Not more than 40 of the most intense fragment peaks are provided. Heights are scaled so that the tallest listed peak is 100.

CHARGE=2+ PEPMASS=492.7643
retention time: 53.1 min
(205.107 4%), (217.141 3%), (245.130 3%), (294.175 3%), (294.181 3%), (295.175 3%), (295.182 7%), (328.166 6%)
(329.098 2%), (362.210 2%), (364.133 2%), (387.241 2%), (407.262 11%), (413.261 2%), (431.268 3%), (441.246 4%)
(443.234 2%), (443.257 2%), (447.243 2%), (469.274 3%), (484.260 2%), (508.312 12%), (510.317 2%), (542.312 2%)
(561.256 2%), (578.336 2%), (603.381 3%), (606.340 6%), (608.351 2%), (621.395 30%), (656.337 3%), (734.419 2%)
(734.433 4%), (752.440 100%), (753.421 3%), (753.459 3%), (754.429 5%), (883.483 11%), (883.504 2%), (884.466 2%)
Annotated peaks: internal-ML = 245.13, y2 = 294.18, internal-TLF = 362.21, b3 = 364.13, y3 = 407.26, prec-NH3++ = 484.26, y4 = 508.31, y5-H2O = 603.38, y5 = 621.40, y6-H2O = 734.43, y6 = 752.44, y7 = 883.48
Best candidate: TMMLTLFK
Chance of being right: 0.99
Modifications: none | Molecular formula: C45H77N9O11S2 | Precursor mass error: -4.4 ppm | Share of listed intensity explained: 68% | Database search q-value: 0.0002 | Taxon: Candidatus Lokiarchaeum | Precursor neutral mass: 983.514 Da

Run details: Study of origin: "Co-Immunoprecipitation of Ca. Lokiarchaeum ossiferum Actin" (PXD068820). Source organism: Candidatus Lokiarchaeum ossiferum. The sample: material: formaldehyde-crosslinked cell lysate; treatment: anti-Lokiactin antibody pull-down; extract: immunoprecipitation, on-bead digest. The protease here was trypsin. Measured on timsTOF HT.